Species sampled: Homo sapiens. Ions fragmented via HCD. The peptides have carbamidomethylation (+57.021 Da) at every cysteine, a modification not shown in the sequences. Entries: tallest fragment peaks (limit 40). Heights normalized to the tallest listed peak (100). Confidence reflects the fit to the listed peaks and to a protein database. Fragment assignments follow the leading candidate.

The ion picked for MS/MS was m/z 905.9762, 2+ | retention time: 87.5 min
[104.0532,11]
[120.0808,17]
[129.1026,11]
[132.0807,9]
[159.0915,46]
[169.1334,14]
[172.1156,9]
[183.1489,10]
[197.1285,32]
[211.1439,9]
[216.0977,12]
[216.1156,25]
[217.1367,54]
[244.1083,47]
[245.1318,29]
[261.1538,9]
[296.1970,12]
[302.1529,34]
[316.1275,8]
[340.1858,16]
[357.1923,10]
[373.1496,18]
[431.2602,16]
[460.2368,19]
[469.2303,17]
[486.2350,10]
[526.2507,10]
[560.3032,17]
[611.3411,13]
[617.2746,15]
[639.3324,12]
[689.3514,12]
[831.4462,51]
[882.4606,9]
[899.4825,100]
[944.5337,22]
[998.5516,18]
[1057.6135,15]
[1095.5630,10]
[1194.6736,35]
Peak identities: y_2 at 261.15 | y_4 at 431.26 | y_5 at 560.30 | y_6 at 689.35 | y_8 at 899.48 | y_9 at 998.55 | y_11 at 1194.67 | b_2 at 245.13 | b_3 at 302.15 | b_5 at 617.27 | y_1-H2O at 129.10 | y_8-NH3 at 882.46 | y_15-H2O++ at 831.45 | a_2 at 217.14 | internal PV-CO at 169.13 | internal PL-CO at 183.15 | internal PV at 197.13 | internal PL at 211.14 | internal GW at 244.11 | internal PVV at 296.20 | internal WE at 316.13 | internal PLE at 340.19 | internal LGW at 357.19 | internal GWE at 373.15 | internal PLEE at 469.23 | internal LGWE at 486.24 | internal PLEEG at 526.25 | internal PLEEGL at 639.33 | Imm-M at 104.05 | Imm-W at 159.09
Candidates, best first:
1. MLGWEPVVPLEEGLNK (very strong)
Chemical formula: C83H131N19O24S
Precursor mass error: +2.4 ppm
From protein: UDP-glucuronic acid decarboxylase 1 (UXS1, Q8NBZ7)
Neutral mass: 1809.938 Da
Stretches of unproven order: M1-L2, W4-E5, P6-V7, P9-L10, G13-L14, N15-K16